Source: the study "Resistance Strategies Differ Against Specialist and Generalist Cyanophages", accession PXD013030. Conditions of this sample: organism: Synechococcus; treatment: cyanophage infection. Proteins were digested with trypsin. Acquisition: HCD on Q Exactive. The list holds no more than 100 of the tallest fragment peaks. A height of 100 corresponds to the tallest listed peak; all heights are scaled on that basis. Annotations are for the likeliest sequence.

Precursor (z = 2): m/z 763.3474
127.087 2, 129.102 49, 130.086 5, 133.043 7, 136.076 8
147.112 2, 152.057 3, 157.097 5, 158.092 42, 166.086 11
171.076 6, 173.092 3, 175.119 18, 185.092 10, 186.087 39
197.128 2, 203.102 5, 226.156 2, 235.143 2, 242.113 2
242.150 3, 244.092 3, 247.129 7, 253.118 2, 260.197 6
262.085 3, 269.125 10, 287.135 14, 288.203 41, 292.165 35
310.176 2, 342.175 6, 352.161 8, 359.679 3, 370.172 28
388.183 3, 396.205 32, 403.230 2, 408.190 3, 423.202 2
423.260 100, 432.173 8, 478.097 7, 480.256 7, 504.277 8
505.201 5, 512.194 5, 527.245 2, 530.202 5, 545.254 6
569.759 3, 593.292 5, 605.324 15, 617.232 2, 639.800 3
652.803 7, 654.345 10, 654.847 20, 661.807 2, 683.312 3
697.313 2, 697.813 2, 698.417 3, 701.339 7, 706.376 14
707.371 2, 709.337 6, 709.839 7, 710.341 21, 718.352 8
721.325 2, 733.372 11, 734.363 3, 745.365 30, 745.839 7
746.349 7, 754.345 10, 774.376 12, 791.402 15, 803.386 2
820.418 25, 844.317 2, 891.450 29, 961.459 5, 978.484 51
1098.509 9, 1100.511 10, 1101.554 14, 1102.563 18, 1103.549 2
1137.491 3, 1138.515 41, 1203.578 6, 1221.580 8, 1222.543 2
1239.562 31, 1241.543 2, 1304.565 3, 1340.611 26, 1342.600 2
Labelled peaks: 175.119 is y(1)+, 288.203 is y(2)+, 403.230 is y(3)+, 504.277 is y(4)+, 605.324 is y(5)+, 706.376 is y(6)+, 820.418 is y(7)+, 891.450 is y(8)+, 978.484 is y(9)+, 1138.515 is y(10)+, 569.759 is y(10)++, 1239.562 is y(11)+, 1340.611 is y(12)+, 186.087 is b(2)+, 287.135 is b(3)+, 388.183 is b(4)+, 803.386 is y(7)-NH3+, 961.459 is y(9)-NH3+, 1222.543 is y(11)-NH3+, 661.807 is y(12)-H2O++, 697.813 is y(13)-NH3++, 269.125 is b(3)-H2O+, 370.172 is b(4)-H2O+, 530.202 is b(5)-H2O+, 617.232 is b(6)-H2O+, 158.092 is a(2)+, 754.345 is parent-H2O++, 173.092 is int. AT, 185.092 is int. TT-H2O, 203.102 is int. TT, 262.085 is int. TC[+57.0215], 133.043 is imm(C(cam))
Sequence: [+57.0215]-GATTC[+57.0215]SANTTTDIR
Confidence in the match: 0.70
Not ruled out: n/a
Neutral mass: 1524.680 Da